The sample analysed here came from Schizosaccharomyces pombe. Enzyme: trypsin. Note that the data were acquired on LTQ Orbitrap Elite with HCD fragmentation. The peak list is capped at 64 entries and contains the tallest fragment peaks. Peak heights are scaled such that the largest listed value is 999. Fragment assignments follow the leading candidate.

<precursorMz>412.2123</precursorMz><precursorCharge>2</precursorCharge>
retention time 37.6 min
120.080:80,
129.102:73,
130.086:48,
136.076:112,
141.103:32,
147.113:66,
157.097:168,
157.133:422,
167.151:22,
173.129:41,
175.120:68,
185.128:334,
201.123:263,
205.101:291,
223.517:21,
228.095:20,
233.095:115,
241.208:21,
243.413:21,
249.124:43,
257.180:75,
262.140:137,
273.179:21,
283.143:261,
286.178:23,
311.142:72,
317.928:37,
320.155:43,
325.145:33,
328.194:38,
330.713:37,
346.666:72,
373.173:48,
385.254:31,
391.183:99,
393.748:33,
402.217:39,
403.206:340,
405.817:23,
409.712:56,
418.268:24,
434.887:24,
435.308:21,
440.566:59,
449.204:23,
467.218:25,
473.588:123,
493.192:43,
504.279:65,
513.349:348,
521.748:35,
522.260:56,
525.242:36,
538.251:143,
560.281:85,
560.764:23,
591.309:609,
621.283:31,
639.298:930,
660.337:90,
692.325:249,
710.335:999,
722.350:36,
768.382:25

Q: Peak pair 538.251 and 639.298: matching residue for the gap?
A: The step is 101.047; threonine (T) has residue mass 101.048 and matches it.

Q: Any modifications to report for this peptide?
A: No, nothing to report.

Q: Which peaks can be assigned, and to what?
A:
710.34  y(6)
639.30  y(5)
157.13  a(2)
403.21  prec-H2O 2+
185.13  b(2)
692.33  y(6)-H2O
538.25  y(4)
262.14  y(2)
391.18  y(3)
120.08  F immonium
129.10  y(1)-H2O
346.67  y(6)-H2O 2+
147.11  y(1)
130.09  y(1)-NH3
373.17  y(3)-H2O
320.16  y(5) 2+
249.12  internal TF
493.19  internal TFED
621.28  y(5)-H2O
449.20  internal ATFE
286.18  b(3)

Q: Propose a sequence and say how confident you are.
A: IATFEDK
Confidence: 0.99

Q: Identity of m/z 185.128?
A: m/z 185.128 corresponds to b(2), i.e. the first 2 residues (IA), charge 1+.

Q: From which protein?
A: Pre-mRNA-splicing factor cwf24 (cwf24, Q9P6R8), residues 421 to 427.